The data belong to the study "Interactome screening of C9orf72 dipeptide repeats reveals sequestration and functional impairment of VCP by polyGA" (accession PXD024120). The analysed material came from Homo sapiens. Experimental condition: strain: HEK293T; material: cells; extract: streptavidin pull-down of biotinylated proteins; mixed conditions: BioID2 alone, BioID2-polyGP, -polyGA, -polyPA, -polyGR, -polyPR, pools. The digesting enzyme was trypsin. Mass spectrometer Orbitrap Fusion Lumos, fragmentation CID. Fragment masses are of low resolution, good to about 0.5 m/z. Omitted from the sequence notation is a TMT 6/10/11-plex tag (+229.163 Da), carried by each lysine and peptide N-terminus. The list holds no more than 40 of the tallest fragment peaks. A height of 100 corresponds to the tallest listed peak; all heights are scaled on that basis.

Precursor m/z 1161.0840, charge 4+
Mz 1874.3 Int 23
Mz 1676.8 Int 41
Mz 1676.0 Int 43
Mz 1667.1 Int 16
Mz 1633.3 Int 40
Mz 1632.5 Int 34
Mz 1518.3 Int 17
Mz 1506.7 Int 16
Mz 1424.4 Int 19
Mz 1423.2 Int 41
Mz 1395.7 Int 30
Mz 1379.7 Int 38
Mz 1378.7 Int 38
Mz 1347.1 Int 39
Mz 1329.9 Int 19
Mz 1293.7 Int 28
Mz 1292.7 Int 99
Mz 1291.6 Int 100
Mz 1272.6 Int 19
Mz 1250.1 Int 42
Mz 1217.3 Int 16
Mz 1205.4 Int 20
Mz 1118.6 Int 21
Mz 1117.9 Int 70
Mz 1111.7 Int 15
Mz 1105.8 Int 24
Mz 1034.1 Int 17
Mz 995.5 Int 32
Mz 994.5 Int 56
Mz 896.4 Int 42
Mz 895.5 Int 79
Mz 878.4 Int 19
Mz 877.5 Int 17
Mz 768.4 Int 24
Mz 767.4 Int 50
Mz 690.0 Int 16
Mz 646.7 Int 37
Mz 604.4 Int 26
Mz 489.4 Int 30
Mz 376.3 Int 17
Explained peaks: [(376.3, "y1"), (489.4, "y2"), (604.4, "y3"), (767.4, "y4"), (895.5, "y5"), (994.5, "y6"), (1291.6, "y9"), (646.7, "y9²⁺"), (1378.7, "y10"), (690.0, "y10²⁺"), (1506.7, "y11"), (1272.6, "b23²⁺"), (1329.9, "b24²⁺"), (1632.5, "b30²⁺"), (1676.0, "b31²⁺"), (1874.3, "b35²⁺"), (877.5, "y5-H2O"), (878.4, "y5-NH3"), (768.4, "y4+i"), (896.4, "y5+i"), (995.5, "y6+i"), (1292.7, "y9+i"), (1379.7, "y10+i")]
What it could be: {"TAQALAQLAAQHSQSGSTTTSSWDMGSTTQSPSLVQYDLK": "90%"}
Modifications: only the fixed ones; Cleavages seen: 11 of 39; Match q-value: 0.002; Protein's organism: Homo sapiens; Order taken from the database: T1-W23, M25-T29, P32-L34